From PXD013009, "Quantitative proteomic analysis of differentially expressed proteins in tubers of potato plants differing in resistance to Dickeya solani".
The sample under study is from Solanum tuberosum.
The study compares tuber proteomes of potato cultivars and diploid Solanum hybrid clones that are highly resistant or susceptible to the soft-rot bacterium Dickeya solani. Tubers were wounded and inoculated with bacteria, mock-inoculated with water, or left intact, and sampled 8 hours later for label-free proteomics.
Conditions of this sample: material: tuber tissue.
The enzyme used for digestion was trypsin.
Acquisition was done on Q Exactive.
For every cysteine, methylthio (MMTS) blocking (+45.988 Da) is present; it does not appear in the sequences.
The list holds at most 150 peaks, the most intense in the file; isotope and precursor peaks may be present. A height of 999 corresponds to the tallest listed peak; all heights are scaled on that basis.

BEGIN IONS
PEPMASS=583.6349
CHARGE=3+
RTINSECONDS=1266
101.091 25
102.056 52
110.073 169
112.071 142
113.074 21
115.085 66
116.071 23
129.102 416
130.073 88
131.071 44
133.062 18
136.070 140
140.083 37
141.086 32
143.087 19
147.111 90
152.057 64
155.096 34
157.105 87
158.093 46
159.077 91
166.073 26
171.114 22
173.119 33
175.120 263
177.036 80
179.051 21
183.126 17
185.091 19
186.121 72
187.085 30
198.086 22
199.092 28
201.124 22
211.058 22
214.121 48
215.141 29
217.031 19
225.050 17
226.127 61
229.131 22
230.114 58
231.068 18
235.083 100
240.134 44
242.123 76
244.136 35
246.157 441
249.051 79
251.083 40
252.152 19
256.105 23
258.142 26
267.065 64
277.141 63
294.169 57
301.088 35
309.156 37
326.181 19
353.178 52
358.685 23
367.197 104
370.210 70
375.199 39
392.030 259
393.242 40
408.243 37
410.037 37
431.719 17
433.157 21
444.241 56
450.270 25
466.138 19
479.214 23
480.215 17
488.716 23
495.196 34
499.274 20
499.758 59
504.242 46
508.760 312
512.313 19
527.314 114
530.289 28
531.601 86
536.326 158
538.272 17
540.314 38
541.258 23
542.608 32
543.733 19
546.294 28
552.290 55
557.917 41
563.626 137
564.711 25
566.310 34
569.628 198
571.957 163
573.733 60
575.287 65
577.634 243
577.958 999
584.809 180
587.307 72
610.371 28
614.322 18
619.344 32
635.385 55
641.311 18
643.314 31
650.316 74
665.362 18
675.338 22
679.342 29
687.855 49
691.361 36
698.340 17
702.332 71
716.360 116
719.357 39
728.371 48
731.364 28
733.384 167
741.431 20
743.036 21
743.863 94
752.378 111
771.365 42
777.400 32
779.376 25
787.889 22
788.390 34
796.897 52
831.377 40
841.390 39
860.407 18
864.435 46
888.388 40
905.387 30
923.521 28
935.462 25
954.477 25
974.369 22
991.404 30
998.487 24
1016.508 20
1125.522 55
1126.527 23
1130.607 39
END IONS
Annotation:
175.120	y1
246.157	y2
375.199	y3
504.242	y4
444.241	y7++
1016.508	y8
508.760	y8++
650.316	y11++
728.371	y12++
294.169	b2
450.270	b3
733.384	b6
367.197	b6++
431.719	b7++
687.855	b11++
752.378	b12++
787.889	b13++
158.093	y1-NH3
229.131	y2-NH3
643.314	y5-NH3
499.758	y8-H2O++
641.311	y11-H2O++
719.357	y12-H2O++
277.141	b2-NH3
530.289	b4-NH3
716.360	b6-NH3
358.685	b6-NH3++
614.322	b10-H2O++
679.342	b11-NH3++
743.863	b12-NH3++
779.376	b13-NH3++
577.634	prec-H2O+++
577.958	prec-NH3+++
102.056	immonium E
110.073	immonium H
788.390	b13++ M+1
Peptide: HRRPADENIREEAR
Estimated confidence: secure
PTMs: none | Molecular formula: C70H117N29O24 | Monoisotopic mass: 1747.8826 Da | Matched intensity: 40% | Observed mass: 1747.883 Da | Residues the ladder does not order: H1-R2, P4-D6, N8-R10